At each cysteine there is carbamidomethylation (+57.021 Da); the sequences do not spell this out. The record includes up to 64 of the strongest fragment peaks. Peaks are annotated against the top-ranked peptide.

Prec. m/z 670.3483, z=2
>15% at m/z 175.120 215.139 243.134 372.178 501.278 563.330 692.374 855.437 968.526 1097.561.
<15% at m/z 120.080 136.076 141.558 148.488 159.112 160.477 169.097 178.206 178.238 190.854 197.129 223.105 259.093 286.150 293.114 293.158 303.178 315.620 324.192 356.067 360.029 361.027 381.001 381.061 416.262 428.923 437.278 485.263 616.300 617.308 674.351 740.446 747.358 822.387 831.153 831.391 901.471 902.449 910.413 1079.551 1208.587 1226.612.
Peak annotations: 175.12: y(1), 303.18: y(2), 416.26: y(3), 563.33: y(4), 692.37: y(5), 855.44: y(6), 968.53: y(7), 1097.56: y(8), 1226.61: y(9), 243.13: b(2), 372.18: b(3), 485.26: b(4), 286.15: y(2)-NH3, 1079.55: y(8)-H2O, 1208.59: y(9)-H2O, 215.14: a(2), 259.09: int. EE, 293.11: int. YE, 120.08: imm(F), 136.08: imm(Y)
Best match: LEELYEFIQR
Assignment confidence: 99%
PTMs: none
Formula: C62H94N14O19
Calculated mass: 1338.6820 Da
Mass error: +0.1 ppm
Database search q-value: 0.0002
Source protein: Uncharacterized protein LOC113499321 (LOC113499321, A0A7E5W5P8)
Position in protein: 93-102
Species: Trichoplusia ni
Neutral mass: 1338.682 Da

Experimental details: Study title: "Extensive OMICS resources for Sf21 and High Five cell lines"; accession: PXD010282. Organisms in this study: Spodoptera frugiperda and Trichoplusia ni. The sample: strain: High Five; material: cells; extract: tryptic peptides, high pH reversed-phase prefractionated; method: MaxQuant Andromeda peak list, HCD FTMS. Proteolysis was carried out with trypsin. Peaks come from MaxQuant's processed lists, in which most multiply charged fragments are given as 1+.